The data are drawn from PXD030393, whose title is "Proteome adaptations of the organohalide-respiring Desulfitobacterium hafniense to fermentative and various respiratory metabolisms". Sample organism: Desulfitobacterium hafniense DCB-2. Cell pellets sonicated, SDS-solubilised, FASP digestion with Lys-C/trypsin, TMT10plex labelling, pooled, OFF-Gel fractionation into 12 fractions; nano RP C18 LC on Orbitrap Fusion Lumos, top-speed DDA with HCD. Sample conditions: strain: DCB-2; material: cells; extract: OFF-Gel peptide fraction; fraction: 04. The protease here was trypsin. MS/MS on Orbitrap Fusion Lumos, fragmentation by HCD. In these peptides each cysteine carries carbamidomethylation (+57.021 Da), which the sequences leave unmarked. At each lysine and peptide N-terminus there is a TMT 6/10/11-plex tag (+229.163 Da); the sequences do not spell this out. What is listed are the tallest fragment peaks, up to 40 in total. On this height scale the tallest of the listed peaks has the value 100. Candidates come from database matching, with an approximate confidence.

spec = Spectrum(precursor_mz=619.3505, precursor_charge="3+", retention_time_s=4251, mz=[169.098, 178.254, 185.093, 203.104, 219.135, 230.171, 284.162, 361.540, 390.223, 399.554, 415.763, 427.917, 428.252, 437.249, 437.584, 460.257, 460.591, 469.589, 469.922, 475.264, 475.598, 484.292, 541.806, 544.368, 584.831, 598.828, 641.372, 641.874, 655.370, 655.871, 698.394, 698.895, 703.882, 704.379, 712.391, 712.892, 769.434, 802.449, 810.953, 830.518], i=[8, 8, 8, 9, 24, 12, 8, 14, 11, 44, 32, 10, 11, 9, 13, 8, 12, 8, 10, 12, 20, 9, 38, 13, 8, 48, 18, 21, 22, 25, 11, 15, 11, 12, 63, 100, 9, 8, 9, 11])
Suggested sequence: QKDHDNLNITTV (99%)
Mods: only the fixed ones; Formula: C74[13C]8H136N20[15N]2O26; Monoisotopic mass: 1855.0205 Da; Precursor mass error: +4.9 ppm; From protein: Peptidoglycan-binding LysM (Dhaf_2242, B8FSR2); Taxon: Desulfitobacterium hafniense
Marked peaks: b(8)^2+ M+1 = 712.89, b(8)^2+ = 712.39, b(6)^2+ = 598.83, b(5)^2+ = 541.81, b(3)^2+ = 415.76, b(7)^2+ M+1 = 655.87, y(2) = 219.14, b(7)^2+ = 655.37, tag ion = 230.17, b(8)-NH3^2+ M+1 = 704.38, b(8)-NH3^2+ = 703.88, b(3) = 830.52, b(4)^2+ = 484.29, b(10)-NH3^2+ = 810.95